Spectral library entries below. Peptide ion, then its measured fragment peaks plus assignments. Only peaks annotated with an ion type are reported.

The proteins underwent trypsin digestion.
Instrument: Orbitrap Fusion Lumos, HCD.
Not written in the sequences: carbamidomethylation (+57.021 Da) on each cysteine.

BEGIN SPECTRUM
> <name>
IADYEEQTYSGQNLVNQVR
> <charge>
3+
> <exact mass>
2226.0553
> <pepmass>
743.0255
| m/z | Int. % | Annotation |
| :--- | :--- | :--- |
| 136.076 | 46 | imm. Y |
| 145.061 | 5 | internal-SG |
| 157.134 | 15 | a2 |
| 175.120 | 23 | y1 |
| 185.129 | 15 | b2 |
| 186.088 | 7 | internal-GQ |
| 200.140 | 7 | internal-NL-28 |
| 228.135 | 5 | internal-NL |
| 237.124 | 5 | internal-TY-28 |
| 243.110 | 5 | internal-QN |
| 251.104 | 8 | internal-YS |
| 265.119 | 4 | internal-TY |
| 273.121 | 6 | internal-SGQ |
| 274.189 | 14 | y2 |
| 293.115 | 5 | internal-YE |
| 300.132 | 4 | internal-GQN |
| 300.157 | 18 | b3 |
| 387.163 | 5 | internal-SGQN |
| 402.248 | 10 | y3 |
| 408.142 | 5 | internal-DYE |
| 422.158 | 4 | internal-YEE |
| 435.226 | 6 | a4 |
| 463.221 | 4 | b4 |
| 479.180 | 7 | internal-ADYE |
| 499.265 | 4 | y4-17 |
| 516.291 | 75 | y4 |
| 537.185 | 4 | internal-DYEE |
| 592.263 | 10 | b5 |
| 598.333 | 3 | y5-17 |
| 615.360 | 100 | y5 |
| 721.307 | 8 | b6 |
| 728.444 | 31 | y6 |
| 745.377 | 4 | y13-17^2 |
| 825.461 | 5 | y7-17 |
| 842.487 | 45 | y7 |
| 849.365 | 11 | b7 |
| 932.402 | 14 | b8-18 |
| 950.413 | 12 | b8 |
| 953.519 | 3 | y8-17 |
| 970.546 | 7 | y8 |
| 1010.541 | 7 | y9-17 |
| 1027.568 | 18 | y9 |
| 1095.466 | 6 | b9-18 |
| 1097.575 | 10 | y10-17 |
| 1113.477 | 6 | b9 |
| 1114.600 | 23 | y10 |
| 1277.663 | 5 | y11 |
END SPECTRUM
ID confidence: 0.99